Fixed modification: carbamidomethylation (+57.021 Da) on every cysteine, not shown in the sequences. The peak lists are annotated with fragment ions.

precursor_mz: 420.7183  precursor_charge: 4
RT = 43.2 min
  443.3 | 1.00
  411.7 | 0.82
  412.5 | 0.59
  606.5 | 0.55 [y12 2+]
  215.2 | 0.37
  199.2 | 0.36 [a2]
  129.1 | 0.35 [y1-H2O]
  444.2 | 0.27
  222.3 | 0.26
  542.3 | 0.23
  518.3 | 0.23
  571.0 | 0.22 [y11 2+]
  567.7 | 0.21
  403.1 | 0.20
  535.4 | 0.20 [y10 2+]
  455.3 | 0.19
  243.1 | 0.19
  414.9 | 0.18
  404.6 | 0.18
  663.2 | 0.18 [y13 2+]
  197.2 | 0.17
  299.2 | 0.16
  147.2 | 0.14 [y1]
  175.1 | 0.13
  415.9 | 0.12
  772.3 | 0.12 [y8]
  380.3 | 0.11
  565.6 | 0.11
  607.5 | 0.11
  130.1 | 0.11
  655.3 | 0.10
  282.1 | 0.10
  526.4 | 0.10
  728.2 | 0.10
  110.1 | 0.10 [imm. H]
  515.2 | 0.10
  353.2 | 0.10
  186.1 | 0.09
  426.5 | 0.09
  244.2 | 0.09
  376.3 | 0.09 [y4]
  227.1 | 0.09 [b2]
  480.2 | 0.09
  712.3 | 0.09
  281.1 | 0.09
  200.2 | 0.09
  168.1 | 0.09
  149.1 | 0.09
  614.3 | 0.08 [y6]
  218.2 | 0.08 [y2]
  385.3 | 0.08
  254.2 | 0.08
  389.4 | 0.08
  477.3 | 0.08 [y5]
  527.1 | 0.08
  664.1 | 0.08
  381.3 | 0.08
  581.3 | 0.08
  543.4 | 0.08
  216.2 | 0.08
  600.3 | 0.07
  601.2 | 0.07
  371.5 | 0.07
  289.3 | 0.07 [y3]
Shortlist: {"IIEIAACHSAHTSAAK": "99%"}
Monoisotopic mass: 1678.8461 Da
Precursor error: -1.2 ppm
Matched intensity: 25%
Bonds covered: 12 of 15
Protein: RCC1 and BTB domain-containing protein 2 (Rcbtb2, Q99LJ7)
Residues: 310-325
Protein's organism: Mus musculus

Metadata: Species of origin: Mus musculus. Enzyme: trypsin. Peptides were fragmented with HCD and the spectra were recorded on Orbitrap Fusion Lumos. Fragment masses are of low resolution, good to about 0.5 m/z.